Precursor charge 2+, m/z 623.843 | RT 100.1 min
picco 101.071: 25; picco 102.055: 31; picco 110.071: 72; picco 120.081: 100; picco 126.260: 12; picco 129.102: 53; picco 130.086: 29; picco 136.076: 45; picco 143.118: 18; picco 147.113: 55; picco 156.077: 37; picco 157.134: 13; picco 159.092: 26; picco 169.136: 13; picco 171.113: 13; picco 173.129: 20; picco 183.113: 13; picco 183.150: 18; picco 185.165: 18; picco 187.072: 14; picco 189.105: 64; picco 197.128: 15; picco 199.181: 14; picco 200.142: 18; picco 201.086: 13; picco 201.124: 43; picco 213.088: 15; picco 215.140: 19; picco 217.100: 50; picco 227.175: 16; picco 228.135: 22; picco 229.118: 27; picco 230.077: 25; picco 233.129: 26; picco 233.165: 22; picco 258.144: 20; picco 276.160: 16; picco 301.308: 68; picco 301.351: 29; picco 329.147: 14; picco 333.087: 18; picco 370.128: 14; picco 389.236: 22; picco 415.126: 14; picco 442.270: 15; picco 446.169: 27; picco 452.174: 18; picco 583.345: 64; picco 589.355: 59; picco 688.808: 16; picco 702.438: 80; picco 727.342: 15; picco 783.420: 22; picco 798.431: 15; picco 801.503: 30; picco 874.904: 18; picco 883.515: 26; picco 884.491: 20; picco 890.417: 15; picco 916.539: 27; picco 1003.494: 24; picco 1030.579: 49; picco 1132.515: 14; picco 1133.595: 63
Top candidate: ICNDVLSLLEK
Conf.: probable
Calculated monoisotopic mass: 1245.6639 Da
Backbone bonds with an ion: 9 of 10
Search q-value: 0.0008
Protein: 14-3-3 protein zeta/delta (Ywhaz, P63101)
Protein positions: 93-103
Protein's organism: Mus musculus
Observed mass: 1245.671 Da
Cleavage: one end was not made by the enzyme
Fragment assignments:
imm. E: 102.055
y1-H2O: 129.102
y1-NH3: 130.086
y1: 147.113
a2: 189.105
b2: 217.100
y2-H2O: 258.144
y2: 276.160
int NDV: 329.147
int CND: 333.087
y3: 389.236
b4: 446.169
y5: 589.355
y6: 702.438
b7-H2O: 727.342
y7: 801.503
y8: 916.539
y9: 1030.579
y10: 1133.595

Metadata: The sample was sourced from Mus musculus. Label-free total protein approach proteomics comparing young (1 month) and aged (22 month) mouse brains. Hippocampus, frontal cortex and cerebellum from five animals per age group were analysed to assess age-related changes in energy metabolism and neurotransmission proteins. Sample details: strain: C57BL/10J; extract: SDS lysate, MED FASP LysC and trypsin digest. Proteolysis: trypsin. Fragmentation was carried out by HCD, with Q Exactive HF as the instrument.